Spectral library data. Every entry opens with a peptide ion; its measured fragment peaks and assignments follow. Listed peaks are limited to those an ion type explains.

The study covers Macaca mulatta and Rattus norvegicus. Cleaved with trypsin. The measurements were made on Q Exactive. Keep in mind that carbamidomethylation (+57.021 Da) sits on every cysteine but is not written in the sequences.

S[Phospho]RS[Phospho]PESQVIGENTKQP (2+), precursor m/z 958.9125
226.117/28% [y2-H2O]
227.102/34% [y2-NH3]
230.149/11% [int(TK)]
244.127/8% [y2]
324.105/8% [b2]
344.192/7% [int(NTK)]
358.207/7% [int(TKQ)]
372.223/8% [y3]
393.127/35% [b3-H3PO4]
402.162/13% [int(GENT)]
472.248/8% [int(NTKQ)]
619.221/19% [b5-H3PO4]
773.378/16% [y7]
788.364/9% [b14-H3PO4++]
852.391/100% [b15-H3PO4++]
886.459/10% [y8]
909.921/57% [parent-H3PO4++]
933.378/36% [b8-H3PO4]
1031.355/7% [b8]
1046.463/66% [b9-H3PO4]
1103.489/11% [b10-H3PO4]
1144.436/10% [b9]
1232.527/20% [b11-H3PO4]
1311.656/9% [y12-H2O]
1346.571/12% [b12-H3PO4]
1426.722/11% [y13]
1447.621/9% [b13-H3PO4]
1575.711/34% [b14-H3PO4]
Confidence: near certain, 99%

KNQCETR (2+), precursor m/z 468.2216
74.061/2% [T immonium]
84.045/3% [E-H2O immonium]
84.081/100% [K-NH3 immonium]
101.107/8% [a1]
102.055/2% [E immonium]
175.118/11% [y1]
226.118/8% [b2-NH3]
276.166/17% [y2]
565.236/9% [y4]
676.276/2% [y5-NH3]
693.291/16% [y5]
790.316/3% [y6-NH3]
807.337/29% [y6]
Confidence: near certain, 99%

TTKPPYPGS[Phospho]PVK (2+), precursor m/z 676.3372
129.102/100% [y1-H2O]
130.086/8% [y1-NH3]
136.075/2% [Y immonium]
147.112/8% [y1]
175.106/2% [a2]
203.103/4% [b2]
313.187/4% [b3-H2O]
343.232/4% [y3]
358.175/2% [int(PPY)]
428.250/2% [b4]
462.252/12% [y9-H3PO4++]
511.243/10% [y9++]
526.297/2% [y10-H3PO4++]
566.329/9% [y6-H3PO4]
575.280/5% [y10++]
664.305/9% [y6]
826.446/8% [y8-H3PO4]
923.496/31% [y9-H3PO4]
1021.471/21% [y9]
Confidence: near certain, 99%

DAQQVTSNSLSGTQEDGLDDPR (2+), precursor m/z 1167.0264
175.119/6% [y1]
187.070/2% [b2]
254.160/1% [y2-H2O]
255.143/2% [y2-NH3]
257.124/6% [int(QQ)]
272.171/100% [y2]
315.129/7% [b3]
387.199/1% [y3]
443.188/13% [b4]
502.223/1% [y4]
525.234/2% [b5-NH3]
542.253/9% [b5]
625.289/1% [b6-H2O]
643.304/2% [b6]
672.332/7% [y6]
787.354/5% [y7]
916.398/2% [y8]
931.421/1% [b9]
1044.466/2% [y9]
1202.526/5% [y11]
1289.565/10% [y12]
1489.677/5% [y14]
1603.726/4% [y15]
1690.745/4% [y16]
1791.810/7% [y17]
Confidence: near certain, 99%